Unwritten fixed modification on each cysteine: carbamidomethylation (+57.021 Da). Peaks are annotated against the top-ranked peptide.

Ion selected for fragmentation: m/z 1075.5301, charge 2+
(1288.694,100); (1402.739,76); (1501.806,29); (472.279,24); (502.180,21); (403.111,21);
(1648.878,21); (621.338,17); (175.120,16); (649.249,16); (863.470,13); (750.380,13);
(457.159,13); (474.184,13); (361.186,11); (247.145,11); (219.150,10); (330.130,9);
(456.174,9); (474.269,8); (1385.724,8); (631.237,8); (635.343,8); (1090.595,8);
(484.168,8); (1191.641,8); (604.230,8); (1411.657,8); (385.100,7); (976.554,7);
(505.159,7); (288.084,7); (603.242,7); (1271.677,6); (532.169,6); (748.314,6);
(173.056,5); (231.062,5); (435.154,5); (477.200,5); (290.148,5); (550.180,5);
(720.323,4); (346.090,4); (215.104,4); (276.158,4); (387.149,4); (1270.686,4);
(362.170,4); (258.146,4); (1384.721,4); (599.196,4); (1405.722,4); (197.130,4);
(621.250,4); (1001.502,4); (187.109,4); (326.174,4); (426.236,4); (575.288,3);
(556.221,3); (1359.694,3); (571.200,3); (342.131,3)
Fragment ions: 173.056 [b2], 175.120 [y1], 187.109 [internal DV-CO], 215.104 [internal DV], 219.150 [internal VF-CO], 231.062 [internal DD], 247.145 [internal VF], 288.084 [b3], 290.148 [y2], 330.130 [internal DDV], 346.090 [internal DDD], 361.186 [y3], 362.170 [internal DVF], 385.100 [b4-H2O], 403.111 [b4], 426.236 [internal PTNL], 474.184 [a5], 474.269 [y4], 477.200 [internal DDVF], 484.168 [b5-H2O], 502.180 [b5], 621.250 [a6], 621.338 [y5], 631.237 [b6-H2O], 649.249 [b6], 720.323 [a7], 748.314 [b7], 750.380 [y6], 863.470 [y7], 976.554 [y8], 1090.595 [y9], 1191.641 [y10], 1270.686 [y11-H2O], 1271.677 [y11-NH3], 1288.694 [y11], 1384.721 [y12-H2O], 1385.724 [y12-NH3], 1402.739 [y12], 1501.806 [y13], 1648.878 [y14]
Best match: GDDDVFVNPTNLLEFLADR [99%]
Formula: C95H144N24O33; Error: +6.0 ppm; Matched intensity: 79%; Measured neutral mass: 2149.046 Da; Stretches of unproven order: G1-D2

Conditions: The origin of the sample is Homo sapiens. Recorded for this sample: material: colon mucosa biopsy (sigmoid); clinical group: healthy control; method: nanoLC C18, Q Exactive Plus, positive DDA, label-free. Cleavage enzyme: trypsin. Ions fragmented via HCD.